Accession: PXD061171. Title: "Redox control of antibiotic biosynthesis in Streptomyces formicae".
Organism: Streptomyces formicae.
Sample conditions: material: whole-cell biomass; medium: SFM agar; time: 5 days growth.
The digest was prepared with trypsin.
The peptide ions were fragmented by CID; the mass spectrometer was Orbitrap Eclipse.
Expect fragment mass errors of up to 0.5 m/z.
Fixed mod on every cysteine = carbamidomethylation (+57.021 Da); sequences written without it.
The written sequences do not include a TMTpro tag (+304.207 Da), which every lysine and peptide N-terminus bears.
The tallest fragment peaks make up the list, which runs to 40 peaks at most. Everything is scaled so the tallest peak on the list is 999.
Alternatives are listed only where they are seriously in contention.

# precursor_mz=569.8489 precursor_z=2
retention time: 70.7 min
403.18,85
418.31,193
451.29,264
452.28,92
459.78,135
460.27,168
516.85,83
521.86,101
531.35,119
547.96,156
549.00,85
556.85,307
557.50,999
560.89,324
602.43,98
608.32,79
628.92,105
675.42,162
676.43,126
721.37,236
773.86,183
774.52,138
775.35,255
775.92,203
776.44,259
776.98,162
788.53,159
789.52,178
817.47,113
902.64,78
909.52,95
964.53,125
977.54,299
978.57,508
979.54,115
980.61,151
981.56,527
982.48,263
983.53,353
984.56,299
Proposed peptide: LLAGTGFR - 90%
Error: +0.1 ppm
Matched intensity: 15%
Bonds covered: 5 of 7
Protein: NG,NG-dimethylarginine dimethylaminohydrolase 1 (KY5_4570, A0A291QDC9)
Location: 142-149
Protein's organism: Streptomyces formicae
Precursor neutral mass: 1137.683 Da
Order not fixed by the main ion series: G4-G6
Peaks accounted for: 560.89 [p-H2O 2+], 721.37 [y7], 418.31 [b1], 964.53 [b7], 531.35 [b2], 817.47 [b6], 602.43 [b3], 608.32 [y6]